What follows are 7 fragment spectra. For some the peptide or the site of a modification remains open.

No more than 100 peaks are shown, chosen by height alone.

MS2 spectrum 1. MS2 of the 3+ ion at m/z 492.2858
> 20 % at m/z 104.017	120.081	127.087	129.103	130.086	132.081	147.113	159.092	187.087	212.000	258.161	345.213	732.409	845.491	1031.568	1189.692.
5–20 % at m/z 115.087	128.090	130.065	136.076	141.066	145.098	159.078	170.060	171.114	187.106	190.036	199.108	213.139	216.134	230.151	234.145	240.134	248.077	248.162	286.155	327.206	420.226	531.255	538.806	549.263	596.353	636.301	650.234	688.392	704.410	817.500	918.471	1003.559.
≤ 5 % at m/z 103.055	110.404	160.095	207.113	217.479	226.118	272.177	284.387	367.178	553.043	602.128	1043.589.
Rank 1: VWIYR(+14.02)GEVLPTK - about even, 45% or VWIYRGE(+14.02)VLPTK - about even, 40%
Marked peaks for the leading candidate: 129.103 [y1-H2O]; 130.086 [y1-NH3]; 136.076 [immonium Y]; 147.113 [y1]; 159.092 [immonium W]; 160.095 [immonium W 13C]; 230.151 [y2-H2O]; 248.162 [y2]; 258.161 [a2]; 286.155 [b2]; 327.206 [y3-H2O]; 345.213 [y3]; 538.806 [y9^2+]; 688.392 [y11^2+]; 732.409 [b5]; 918.471 [b7]; 1189.692 [y10]

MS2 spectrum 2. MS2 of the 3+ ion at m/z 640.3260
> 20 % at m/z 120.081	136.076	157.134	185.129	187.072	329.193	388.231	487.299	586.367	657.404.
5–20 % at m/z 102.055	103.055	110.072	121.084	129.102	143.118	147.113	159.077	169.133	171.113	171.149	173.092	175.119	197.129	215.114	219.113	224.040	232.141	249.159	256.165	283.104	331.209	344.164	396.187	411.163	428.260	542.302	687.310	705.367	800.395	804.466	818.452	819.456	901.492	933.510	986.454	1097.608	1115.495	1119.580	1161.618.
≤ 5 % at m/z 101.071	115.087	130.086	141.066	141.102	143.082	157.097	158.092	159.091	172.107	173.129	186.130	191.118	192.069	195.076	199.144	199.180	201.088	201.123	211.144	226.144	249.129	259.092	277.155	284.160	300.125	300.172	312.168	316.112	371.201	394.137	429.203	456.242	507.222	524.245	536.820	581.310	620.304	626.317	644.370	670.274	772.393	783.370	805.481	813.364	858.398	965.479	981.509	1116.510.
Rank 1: LYQN(-17.03)GQIGEEFAVVGVGR - about even, 45% or LYQ(-17.03)NGQIGEEFAVVGVGR - less likely, 15% or LYQNGQ(-17.03)IGEEFAVVGVGR - less likely, 15% or something unlisted - less likely, 25%
Marked peaks for the leading candidate: 101.071 [immonium Q]; 102.055 [immonium E]; 120.081 [immonium F]; 121.084 [immonium F 13C]; 129.102 [internal VG-CO]; 136.076 [immonium Y]; 143.118 [internal IG-CO]; 157.097 [internal VG]; 158.092 [y1-NH3]; 159.077 [internal GE-CO]; 171.113 [internal IG]; 171.149 [internal VV-CO]; 175.119 [y1]; 187.072 [internal GE]; 191.118 [internal FA-CO]; 199.144 [internal VV]; 215.114 [y2-NH3]; 219.113 [internal FA]; 232.141 [y2]; 249.159 [a2]; 256.165 [internal VVG]; 259.092 [internal EE]; 277.155 [b2]; 283.104 [internal QN(-17.03)G]; 316.112 [internal GEE]; 331.209 [y3]; 371.201 [y4-NH3]; 388.231 [y4]; 396.187 [internal N(-17.03)GQI]; 411.163 [internal QN(-17.03)GQ]; 487.299 [y5]; 586.367 [y6]; 657.404 [y7]; 687.310 [b6]; 783.370 [b7-NH3]; 800.395 [b7]; 804.466 [y8]; 933.510 [y9]; 986.454 [b9]; 1115.495 [b10]; 1119.580 [y11]

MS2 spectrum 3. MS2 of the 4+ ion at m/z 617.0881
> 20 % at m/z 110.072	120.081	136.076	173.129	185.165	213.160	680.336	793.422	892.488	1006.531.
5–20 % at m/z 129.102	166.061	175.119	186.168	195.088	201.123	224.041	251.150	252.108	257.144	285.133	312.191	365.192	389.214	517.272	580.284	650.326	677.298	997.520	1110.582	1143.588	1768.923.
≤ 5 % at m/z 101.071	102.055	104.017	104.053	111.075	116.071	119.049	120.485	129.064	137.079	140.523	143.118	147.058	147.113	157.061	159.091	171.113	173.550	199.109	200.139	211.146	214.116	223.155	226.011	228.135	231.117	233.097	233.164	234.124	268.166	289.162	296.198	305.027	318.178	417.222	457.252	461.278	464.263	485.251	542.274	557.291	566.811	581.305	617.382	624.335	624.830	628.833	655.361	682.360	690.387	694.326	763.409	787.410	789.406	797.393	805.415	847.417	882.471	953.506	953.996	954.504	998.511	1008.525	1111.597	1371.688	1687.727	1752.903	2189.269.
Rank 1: VLSLFHGINIDLHNVIYQAE(+14.02)R - highly likely, 90%
Calculated mass: 2464.3227 Da
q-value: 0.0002
Marked peaks: 101.071 [immonium Q]; 110.072 [immonium H]; 111.075 [immonium H 13C]; 120.081 [immonium F]; 136.076 [immonium Y]; 137.079 [immonium Y 13C]; 143.118 [internal GI-CO]; 171.113 [internal GI]; 173.129 [internal LS-CO]; 175.119 [y1]; 185.165 [a2]; 186.168 [a2 13C]; 195.088 [internal HG]; 200.139 [internal IN-CO]; 201.123 [internal LS]; 213.160 [b2]; 223.155 [internal LH-CO]; 228.135 [internal IN]; 251.150 [internal LH]; 252.108 [internal HN]; 285.133 [internal FH]; 318.178 [y2]; 365.192 [internal LHN]; 389.214 [y3]; 461.278 [internal LSLF]; 464.263 [internal LHNV]; 485.251 [internal SLFH]; 517.272 [y4]; 628.833 [y10^2+]; 680.336 [y5]; 793.422 [y6]; 892.488 [y7]; 953.506 [y16^2+]; 1006.531 [y8]; 1143.588 [y9]; 1371.688 [y11]; 1768.923 [y15]

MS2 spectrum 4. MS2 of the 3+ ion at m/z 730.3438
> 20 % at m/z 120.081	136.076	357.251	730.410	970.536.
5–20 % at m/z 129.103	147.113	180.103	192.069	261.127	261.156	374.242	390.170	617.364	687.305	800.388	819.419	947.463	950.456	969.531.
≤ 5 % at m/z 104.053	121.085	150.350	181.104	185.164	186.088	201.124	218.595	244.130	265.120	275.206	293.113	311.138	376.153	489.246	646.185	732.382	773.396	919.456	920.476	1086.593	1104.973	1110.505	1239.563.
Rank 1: TRE(+14.02)GNDLFYEMSDSGVINK - about even, 40% or TR(+14.02)EGNDLFYEMSDSGVINK - less likely, 30% or TREGND(+14.02)LFYEMSDSGVINK - less likely, 20%
Marked peaks for the leading candidate: 104.053 [immonium M]; 120.081 [immonium F]; 121.085 [immonium F 13C]; 129.103 [y1-H2O]; 136.076 [immonium Y]; 147.113 [y1]; 244.130 [y2-NH3]; 261.156 [y2]; 265.120 [internal YE-CO]; 293.113 [internal YE]; 311.138 [internal FY]; 374.242 [y3]; 617.364 [y6]; 687.305 [b6]; 732.382 [y7]; 800.388 [b7]; 819.419 [y8]; 947.463 [b8]; 950.456 [y9]; 1110.505 [b9]; 1239.563 [b10]

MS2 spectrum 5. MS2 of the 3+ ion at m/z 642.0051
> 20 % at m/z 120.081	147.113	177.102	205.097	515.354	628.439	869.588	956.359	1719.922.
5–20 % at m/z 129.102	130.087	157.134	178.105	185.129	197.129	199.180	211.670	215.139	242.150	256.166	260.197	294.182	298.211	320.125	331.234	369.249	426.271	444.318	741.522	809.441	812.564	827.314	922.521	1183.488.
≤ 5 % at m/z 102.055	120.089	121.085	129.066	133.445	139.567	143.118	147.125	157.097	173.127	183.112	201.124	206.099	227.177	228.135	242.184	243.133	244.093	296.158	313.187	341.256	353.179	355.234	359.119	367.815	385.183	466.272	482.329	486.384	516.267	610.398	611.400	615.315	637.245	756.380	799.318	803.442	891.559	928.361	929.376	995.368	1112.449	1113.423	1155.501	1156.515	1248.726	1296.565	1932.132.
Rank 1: GFDGDALEEVGAIIALALK with a sodium ion in place of a proton (+21.982 Da); the site is not settled - highly likely, 90%
Marked peaks: 102.055 [immonium E]; 120.081 [immonium F]; 121.085 [immonium F 13C]; 129.066 [internal GA]; 129.102 [y1-H2O]; 130.087 [y1-NH3]; 147.113 [y1]; 157.097 [internal VG]; 157.134 [internal AL-CO]; 177.102 [a2]; 178.105 [a2 13C]; 185.129 [internal AL]; 199.180 [internal II-CO]; 205.097 [b2]; 206.099 [b2 13C]; 227.177 [internal II]; 228.135 [internal VGA]; 242.150 [internal GAI]; 242.184 [y2-H2O]; 244.093 [internal GDA]; 256.166 [internal ALA]; 260.197 [y2]; 298.211 [internal AII]; 320.125 [b3]; 331.234 [y3]; 355.234 [internal GAII]; 359.119 [internal DGDA]; 369.249 [internal AIIA]; 444.318 [y4]; 515.354 [y5]; 628.439 [y6]; 741.522 [y7]; 799.318 [a8]; 812.564 [y8]; 827.314 [b8]; 869.588 [y9]; 928.361 [a9]; 956.359 [b9]; 1112.449 [b11]; 1155.501 [a12]; 1183.488 [b12]; 1248.726 [y12]; 1296.565 [b13]; 1719.922 [y17]

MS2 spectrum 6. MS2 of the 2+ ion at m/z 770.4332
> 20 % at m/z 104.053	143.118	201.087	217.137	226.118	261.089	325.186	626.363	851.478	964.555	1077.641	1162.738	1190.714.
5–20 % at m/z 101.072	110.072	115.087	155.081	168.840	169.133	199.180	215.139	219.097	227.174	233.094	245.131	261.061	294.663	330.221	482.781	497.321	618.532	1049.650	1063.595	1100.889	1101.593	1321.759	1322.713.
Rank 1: none found

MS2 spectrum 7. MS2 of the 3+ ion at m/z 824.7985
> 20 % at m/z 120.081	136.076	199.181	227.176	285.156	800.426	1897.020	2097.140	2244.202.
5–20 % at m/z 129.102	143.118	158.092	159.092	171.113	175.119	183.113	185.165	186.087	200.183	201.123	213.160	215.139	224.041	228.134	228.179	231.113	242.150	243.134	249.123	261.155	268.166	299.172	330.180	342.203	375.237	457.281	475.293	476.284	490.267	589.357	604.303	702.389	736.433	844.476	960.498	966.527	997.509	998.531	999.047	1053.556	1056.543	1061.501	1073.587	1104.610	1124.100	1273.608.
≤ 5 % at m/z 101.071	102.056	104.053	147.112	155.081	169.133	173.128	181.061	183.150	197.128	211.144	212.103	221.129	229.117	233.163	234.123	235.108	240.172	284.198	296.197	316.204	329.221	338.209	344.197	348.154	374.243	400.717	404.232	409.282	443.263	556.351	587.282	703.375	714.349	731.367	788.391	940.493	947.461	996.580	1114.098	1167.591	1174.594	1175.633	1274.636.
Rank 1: LIFTVPSRGLIGYSTEFLSLTR via the M+2 peak - highly likely, 90%
Calculated mass: 2469.3631 Da
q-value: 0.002
Marked peaks: 102.056 [immonium E]; 120.081 [immonium F]; 136.076 [immonium Y]; 143.118 [internal GL-CO]; 158.092 [y1-NH3]; 169.133 [internal VP-CO]; 171.113 [internal GL]; 173.128 [internal TV-CO]; 175.119 [y1]; 183.113 [internal TV-H2O]; 197.128 [internal VP]; 199.181 [a2]; 200.183 [a2 13C]; 201.123 [internal TV]; 215.139 [internal LT]; 221.129 [internal FT-CO]; 227.176 [b2]; 228.179 [b2 13C]; 231.113 [internal FT-H2O]; 249.123 [internal FT]; 284.198 [internal GLI]; 374.243 [b3]; 457.281 [b4-H2O]; 475.293 [b4]; 476.284 [y4]; 556.351 [b5-H2O]; 736.433 [y6]; 940.493 [y17-NH3^2+]; 966.527 [y8]; 1053.556 [y9]; 1114.098 [y20-NH3^2+]; 1897.020 [y17]; 2097.140 [y19]; 2244.202 [y20]

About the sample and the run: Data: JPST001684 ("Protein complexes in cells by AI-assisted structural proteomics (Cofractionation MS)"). Organism(s): Bacillus subtilis subsp. subtilis str. 168. Digestion: trypsin. Mass spectrometer: Q Exactive.